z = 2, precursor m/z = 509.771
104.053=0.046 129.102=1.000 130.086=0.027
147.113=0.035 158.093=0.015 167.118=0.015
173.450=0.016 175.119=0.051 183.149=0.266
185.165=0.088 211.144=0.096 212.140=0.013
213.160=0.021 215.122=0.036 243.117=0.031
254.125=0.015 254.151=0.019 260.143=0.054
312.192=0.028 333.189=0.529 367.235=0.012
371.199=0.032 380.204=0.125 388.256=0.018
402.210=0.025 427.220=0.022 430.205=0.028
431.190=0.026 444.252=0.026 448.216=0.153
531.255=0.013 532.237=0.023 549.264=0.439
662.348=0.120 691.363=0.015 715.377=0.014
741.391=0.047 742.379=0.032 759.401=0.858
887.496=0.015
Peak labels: 175.119 [y1], 333.189 [y3], 448.216 [y4], 549.264 [y5], 662.348 [y6], 759.401 [y7], 380.204 [y7++], 887.496 [y8], 444.252 [y8++], 260.143 [b2], 158.093 [y1-NH3], 430.205 [y4-H2O], 431.190 [y4-NH3], 531.255 [y5-H2O], 532.237 [y5-NH3], 741.391 [y7-H2O], 742.379 [y7-NH3], 371.199 [y7-H2O++], 243.117 [b2-NH3], 183.149 [int(PI-CO)], 211.144 [int(PI)], 312.192 [int(PIT)], 427.220 [int(PITN(deam))], 104.053 [M immonium]
ID: MKPITN(deam)GTR
Estimated probability: 0.99
Modified residues: deamidation on N6; Monoisotopic mass: 1017.5277 Da; Bond coverage: 7 of 8; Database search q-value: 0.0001; Source protein: Large ribosomal subunit protein uL2 (rplB, Q8RIF8); Protein's organism: Fusobacterium nucleatum; Precursor neutral mass: 1017.527 Da

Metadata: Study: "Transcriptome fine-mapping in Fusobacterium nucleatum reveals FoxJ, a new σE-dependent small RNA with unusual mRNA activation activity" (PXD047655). Sample origin: Fusobacterium nucleatum subsp. nucleatum ATCC 23726. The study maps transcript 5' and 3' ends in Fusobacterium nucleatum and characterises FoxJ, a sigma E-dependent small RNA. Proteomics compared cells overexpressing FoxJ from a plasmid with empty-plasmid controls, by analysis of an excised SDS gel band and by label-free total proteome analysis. The sample: strain: ATCC 23726; material: cells; genome: NZ_CP028109.1. Proteins were proteolysed with trypsin. The instrument was Orbitrap Fusion, and the fragmentation method was HCD.